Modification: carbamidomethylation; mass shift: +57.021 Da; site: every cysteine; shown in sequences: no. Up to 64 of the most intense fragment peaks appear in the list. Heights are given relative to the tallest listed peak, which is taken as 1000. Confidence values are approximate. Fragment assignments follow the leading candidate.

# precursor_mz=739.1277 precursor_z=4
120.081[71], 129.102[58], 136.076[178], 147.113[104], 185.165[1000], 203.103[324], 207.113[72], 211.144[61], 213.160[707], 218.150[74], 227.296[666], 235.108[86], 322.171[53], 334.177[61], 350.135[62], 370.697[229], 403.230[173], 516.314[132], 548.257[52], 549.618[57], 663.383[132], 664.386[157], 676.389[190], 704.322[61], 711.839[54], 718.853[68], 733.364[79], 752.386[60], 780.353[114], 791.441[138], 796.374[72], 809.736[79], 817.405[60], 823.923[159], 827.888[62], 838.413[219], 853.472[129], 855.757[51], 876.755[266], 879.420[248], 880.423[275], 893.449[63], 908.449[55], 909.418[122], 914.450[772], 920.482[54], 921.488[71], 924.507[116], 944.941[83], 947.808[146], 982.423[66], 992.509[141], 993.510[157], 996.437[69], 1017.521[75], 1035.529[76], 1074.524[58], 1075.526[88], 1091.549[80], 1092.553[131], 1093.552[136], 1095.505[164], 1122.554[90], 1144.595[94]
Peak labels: 322.171 (y(5)++), 370.697 (y(6)++ +P), 853.472 (y(7) +L), 924.507 (y(8) +A), 1144.595 (y(10) +GY), 718.853 (y(12)++ +YE), 823.923 (y(14)++ +PI), 549.618 (y(14)+++), 838.413 (y(23)+++), 876.755 (y(24)+++ +D), 914.450 (y(25)+++ +L), 213.160 (b(2) +IV), 676.389 (y(6)-CH4SO), 185.165 (a(2)), 207.113 (YA-CO internal), 211.144 (PI internal), 235.108 (YA internal), 350.135 (YEG internal), 136.076 (Imm-Y)
Best candidate: IVLDSGDGVTHNVPIYEGYALPHAIM(ox)R
Confidence: moderate, 80%
Competing matches: something else, very weak, 20%

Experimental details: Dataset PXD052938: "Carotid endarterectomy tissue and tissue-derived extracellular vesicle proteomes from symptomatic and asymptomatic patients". Organism: Homo sapiens. Tissue was pulverised and extracted in RIPA buffer. EVs were isolated by collagenase digestion, size exclusion chromatography and density gradient ultracentrifugation. Digestion used the PreOmics iST kit (Lys-C/trypsin). Label-free LC-MS/MS was run on an Orbitrap Exploris 480. enzyme=trypsin. Tandem mass spectra were obtained on Orbitrap Exploris 480 by means of HCD fragmentation.